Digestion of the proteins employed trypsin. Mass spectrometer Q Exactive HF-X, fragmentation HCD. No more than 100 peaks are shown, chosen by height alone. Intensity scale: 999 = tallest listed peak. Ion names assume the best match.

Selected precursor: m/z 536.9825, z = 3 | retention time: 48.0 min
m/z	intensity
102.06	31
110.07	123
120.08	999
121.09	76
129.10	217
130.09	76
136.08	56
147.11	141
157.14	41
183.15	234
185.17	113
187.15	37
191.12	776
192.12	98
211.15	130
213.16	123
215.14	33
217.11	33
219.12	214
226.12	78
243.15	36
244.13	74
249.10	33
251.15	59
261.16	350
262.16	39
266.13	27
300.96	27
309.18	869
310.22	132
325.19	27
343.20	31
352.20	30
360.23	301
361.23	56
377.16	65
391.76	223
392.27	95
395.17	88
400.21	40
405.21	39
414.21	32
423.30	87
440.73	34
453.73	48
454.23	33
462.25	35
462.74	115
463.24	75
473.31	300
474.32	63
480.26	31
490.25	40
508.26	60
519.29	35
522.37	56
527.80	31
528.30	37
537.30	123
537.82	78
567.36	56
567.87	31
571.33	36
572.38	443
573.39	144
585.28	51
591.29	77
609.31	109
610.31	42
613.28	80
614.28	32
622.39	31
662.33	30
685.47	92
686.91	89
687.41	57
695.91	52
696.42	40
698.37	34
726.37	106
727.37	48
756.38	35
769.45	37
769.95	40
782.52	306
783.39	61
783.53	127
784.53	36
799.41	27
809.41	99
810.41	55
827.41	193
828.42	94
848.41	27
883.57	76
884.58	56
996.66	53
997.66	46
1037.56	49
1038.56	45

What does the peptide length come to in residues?
Number of residues: 14.

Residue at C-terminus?
Lysine [K].

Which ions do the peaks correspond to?
ion	m/z
y1	147.11
y2	261.16
y3	360.23
y4	473.31
y5	572.38
y6	685.47
y7	782.52
y7 2+	391.76
y8	883.57
y9	996.66
y12 2+	695.91
y13 2+	769.45
b2	219.12
b5	613.28
b6	726.37
b7	827.41
b7 2+	414.21
b8 2+	462.74
b9	1037.56
b9 2+	519.29
y1-H2O	129.10
y1-NH3	130.09
y2-H2O	243.15
y2-NH3	244.13
y3-NH3	343.20
y11-H2O 2+	622.39
y12-H2O 2+	686.91
b7-H2O	809.41
b7-H2O 2+	405.21
b8-H2O 2+	453.73
a2	191.12
a5	585.28
a6	698.37
internal-PI-CO	183.15
internal-IV-CO	185.17
internal-LT-CO	187.15
internal-PI	211.15
internal-IV	213.16
internal-LT	215.14
internal-HL	251.15
internal-QH	266.13
internal-PIV	310.22
internal-HLT	352.20
internal-EQH-H2O	377.16
internal-EQH	395.17
internal-PIVI	423.30
internal-EQHL	508.26
internal-PIVIV	522.37
immonium E	102.06
immonium H	110.07
immonium F	120.08
immonium F iso1	121.09
a2 iso1	192.12
y2 iso1	262.16
y3 iso1	361.23
y7 2+ iso1	392.27
b8-H2O 2+ iso1	454.23
b8 2+ iso1	463.24
y4 iso1	474.32
y5 iso1	573.39
b5 iso1	614.28
y12-H2O 2+ iso1	687.41
y12 2+ iso1	696.42
b6 iso1	727.37
y13 2+ iso1	769.95
y7 iso1	783.53
y7 iso2	784.53
b7-H2O iso1	810.41
b7 iso1	828.42
y8 iso1	884.58
b9 iso1	1038.56

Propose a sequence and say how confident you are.
AFEQHLTPIVIVNK - 99%

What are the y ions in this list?
y1, y2, y3, y4, y5, y6, y7, y8, y9, y12 and y13.

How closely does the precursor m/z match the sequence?
Using the theoretical m/z of 536.9751, one obtains an error of +13.7 ppm.

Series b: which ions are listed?
b2, b5, b6, b7, b8 and b9.